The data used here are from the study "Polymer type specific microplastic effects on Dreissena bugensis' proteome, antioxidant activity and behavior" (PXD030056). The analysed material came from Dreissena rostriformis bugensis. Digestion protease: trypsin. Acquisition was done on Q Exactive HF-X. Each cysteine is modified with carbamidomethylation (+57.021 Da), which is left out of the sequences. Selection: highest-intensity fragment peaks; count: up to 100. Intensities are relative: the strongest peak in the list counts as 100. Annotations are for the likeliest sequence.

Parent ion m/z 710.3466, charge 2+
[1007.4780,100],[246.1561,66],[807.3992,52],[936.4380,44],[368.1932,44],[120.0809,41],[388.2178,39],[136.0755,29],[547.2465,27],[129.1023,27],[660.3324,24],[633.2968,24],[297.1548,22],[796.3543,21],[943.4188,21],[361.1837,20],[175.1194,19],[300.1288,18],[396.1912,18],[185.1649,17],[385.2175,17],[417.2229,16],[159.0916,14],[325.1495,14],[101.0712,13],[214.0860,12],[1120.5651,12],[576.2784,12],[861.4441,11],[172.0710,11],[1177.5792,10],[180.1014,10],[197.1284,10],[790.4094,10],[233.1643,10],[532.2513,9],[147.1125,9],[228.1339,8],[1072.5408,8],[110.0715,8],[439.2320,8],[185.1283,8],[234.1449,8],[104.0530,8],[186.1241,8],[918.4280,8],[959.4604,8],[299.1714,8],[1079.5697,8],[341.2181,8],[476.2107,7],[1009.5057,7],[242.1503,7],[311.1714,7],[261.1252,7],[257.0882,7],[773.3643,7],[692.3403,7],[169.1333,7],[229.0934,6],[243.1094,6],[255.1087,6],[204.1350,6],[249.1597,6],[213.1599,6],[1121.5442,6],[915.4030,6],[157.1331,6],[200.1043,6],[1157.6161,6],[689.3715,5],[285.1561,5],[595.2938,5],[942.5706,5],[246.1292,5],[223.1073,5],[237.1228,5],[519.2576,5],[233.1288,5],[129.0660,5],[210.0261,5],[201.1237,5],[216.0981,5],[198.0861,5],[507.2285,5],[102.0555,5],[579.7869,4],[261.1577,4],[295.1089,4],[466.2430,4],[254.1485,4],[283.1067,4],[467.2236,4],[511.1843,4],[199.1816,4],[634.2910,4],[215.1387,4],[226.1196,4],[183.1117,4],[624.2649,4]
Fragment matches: y1 +R at 175.1194, y2 +A at 246.1561, y3 +D at 361.1837, y4 +D at 476.2107, y5 +A at 547.2465, y6 +I at 660.3324, y7 +F at 807.3992, y8 +E at 936.4380, y9 +A at 1007.4780, y10 +L at 1120.5651, y11 +G at 1177.5792, b2 +AG at 129.0660, b3 +N at 243.1094, b4 +G at 300.1288, y8-H2O at 918.4280, b4-NH3 at 283.1067, b5-NH3 at 396.1912, b6-H2O at 466.2430, b6-NH3 at 467.2236, a2 at 101.0712, LA-CO internal at 157.1331, GN internal at 172.0710, LA internal at 185.1283, GNG internal at 229.0934, FI-CO internal at 233.1643, GLA internal at 242.1503, FI internal at 261.1577, NGL internal at 285.1561, Imm-E at 102.0555, Imm-F at 120.0809
Potential peptides:
1. AGNGLAEFIADDAR (almost certain)
Modified residues: none; Chemical formula: C60H94N18O22; Calculated mass: 1418.6790 Da; Mass error: -0.3 ppm; Matched intensity: 46%; Backbone bonds with an ion: 12 of 13; Observed mass: 1418.679 Da; Order not shown by the fragments: A1-G2